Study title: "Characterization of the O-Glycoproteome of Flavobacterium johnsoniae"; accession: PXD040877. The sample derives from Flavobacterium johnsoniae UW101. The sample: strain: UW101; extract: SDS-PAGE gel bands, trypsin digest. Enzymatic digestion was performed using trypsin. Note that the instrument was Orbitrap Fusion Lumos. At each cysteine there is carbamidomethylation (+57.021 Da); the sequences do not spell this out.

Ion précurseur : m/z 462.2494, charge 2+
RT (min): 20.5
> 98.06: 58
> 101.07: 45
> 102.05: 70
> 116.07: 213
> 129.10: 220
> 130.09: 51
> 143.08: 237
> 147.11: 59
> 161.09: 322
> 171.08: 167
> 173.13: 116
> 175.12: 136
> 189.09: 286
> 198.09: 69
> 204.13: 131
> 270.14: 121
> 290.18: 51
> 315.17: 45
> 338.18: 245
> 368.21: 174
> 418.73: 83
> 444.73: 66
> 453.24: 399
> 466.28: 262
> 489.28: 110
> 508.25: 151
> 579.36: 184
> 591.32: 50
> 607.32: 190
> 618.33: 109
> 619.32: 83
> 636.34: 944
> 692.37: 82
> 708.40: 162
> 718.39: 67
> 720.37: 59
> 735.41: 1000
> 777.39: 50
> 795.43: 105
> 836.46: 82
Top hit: STVFREGK
Probability: 99%
Theoretical neutral mass: 922.4872 Da
Mass error: -3.2 ppm
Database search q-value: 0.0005
Protein: DNA gyrase subunit B (gyrB, A5FHP2)
Species: Flavobacterium johnsoniae
Precursor neutral mass: 922.484 Da
Residues the ladder does not order: none
Matched peaks: 102.05 imm(E), 129.10 y1-18, 130.09 y1-17, 147.11 y1, 161.09 a2, 171.08 b2-18, 189.09 b2, 204.13 y2, 270.14 b3-18, 315.17 y3-18, 368.21 y6^2, 418.73 y7^2, 453.24 precursor-18^2, 489.28 y4, 591.32 b5, 618.33 y5-18, 619.32 y5-17, 636.34 y5, 692.37 a6, 718.39 y6-17, 720.37 b6, 735.41 y6, 777.39 b7, 836.46 y7
Another precursor seems to contribute: QSELKYR, 2+, precursor 462.25. Ions: 175.12 y1, 338.18 y2, 466.28 y3, 579.36 y4, 708.40 y5, 795.43 y6